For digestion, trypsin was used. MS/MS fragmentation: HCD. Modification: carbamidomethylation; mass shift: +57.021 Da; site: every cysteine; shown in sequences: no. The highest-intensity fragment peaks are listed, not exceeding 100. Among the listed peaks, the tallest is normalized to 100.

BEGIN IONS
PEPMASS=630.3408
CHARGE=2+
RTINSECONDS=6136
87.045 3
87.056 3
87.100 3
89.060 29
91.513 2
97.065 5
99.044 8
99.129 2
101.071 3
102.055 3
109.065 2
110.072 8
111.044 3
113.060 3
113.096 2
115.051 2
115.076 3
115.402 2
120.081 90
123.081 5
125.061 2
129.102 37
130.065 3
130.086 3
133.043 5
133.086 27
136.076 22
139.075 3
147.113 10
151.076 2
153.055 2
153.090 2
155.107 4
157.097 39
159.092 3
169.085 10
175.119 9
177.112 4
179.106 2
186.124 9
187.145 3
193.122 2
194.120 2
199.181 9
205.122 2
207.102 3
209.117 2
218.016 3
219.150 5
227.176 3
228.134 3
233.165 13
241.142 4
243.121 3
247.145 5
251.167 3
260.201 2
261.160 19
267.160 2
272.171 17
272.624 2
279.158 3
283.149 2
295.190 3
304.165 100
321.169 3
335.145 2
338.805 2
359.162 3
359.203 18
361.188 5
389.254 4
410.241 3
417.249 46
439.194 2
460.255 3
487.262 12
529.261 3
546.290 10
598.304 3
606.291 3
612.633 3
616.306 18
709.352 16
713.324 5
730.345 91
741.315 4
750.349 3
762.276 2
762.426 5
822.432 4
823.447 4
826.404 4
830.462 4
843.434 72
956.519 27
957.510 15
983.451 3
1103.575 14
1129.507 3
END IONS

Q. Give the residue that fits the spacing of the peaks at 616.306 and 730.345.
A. The gap equals 114.039 and corresponds to asparagine (N), which has a residue mass of 114.043.

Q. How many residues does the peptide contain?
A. Peptide length = 10 residues.

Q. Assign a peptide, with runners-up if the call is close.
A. (+43.01)-LFLINEQSPR
P(correct): 99%
Alternatives: none

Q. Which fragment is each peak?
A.
| m/z | ion |
|---|---|
| 175.119 | y1 |
| 272.171 | y2 |
| 359.203 | y3 |
| 487.262 | y4 |
| 616.306 | y5 |
| 730.345 | y6 |
| 843.434 | y7 |
| 956.519 | y8 |
| 1103.575 | y9 |
| 157.097 | b1 |
| 304.165 | b2 |
| 417.249 | b3 |
| 713.324 | y6-NH3 |
| 826.404 | y7-NH3 |
| 129.102 | a1 |
| 389.254 | a3 |
| 199.181 | int. LI-CO |
| 227.176 | int. LI |
| 228.134 | int. IN |
| 233.165 | int. FL-CO |
| 261.160 | int. FL |
| 87.056 | imm. N |
| 101.071 | imm. Q |
| 102.055 | imm. E |
| 120.081 | imm. F |

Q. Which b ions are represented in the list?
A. b1, b2 and b3.

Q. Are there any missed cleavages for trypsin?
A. None were missed.